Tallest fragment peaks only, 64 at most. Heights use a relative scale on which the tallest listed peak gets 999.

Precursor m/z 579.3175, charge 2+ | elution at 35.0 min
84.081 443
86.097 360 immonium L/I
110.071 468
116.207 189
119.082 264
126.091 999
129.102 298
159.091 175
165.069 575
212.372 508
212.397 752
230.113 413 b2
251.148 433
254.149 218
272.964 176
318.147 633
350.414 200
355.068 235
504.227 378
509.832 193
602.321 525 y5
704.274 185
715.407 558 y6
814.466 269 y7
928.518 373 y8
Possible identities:
  TQNVLGEK(prop)GR (confidence 0.40)
  another sequence or form (confidence 0.60)
Observed mass: 1156.620 Da

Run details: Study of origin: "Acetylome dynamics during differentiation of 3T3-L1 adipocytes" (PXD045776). The sample was prepared from Mus musculus. The study follows how protein lysine acetylation changes during differentiation of mouse 3T3-L1 preadipocytes into mature adipocytes. Cells were sampled at the start of differentiation (day 0), an intermediate stage (day 5) and a terminal stage (day 10) in triplicate, and acetylated peptides were enriched and quantified label-free. The sample was digested using trypsin. The measurements were made on Q Exactive HF.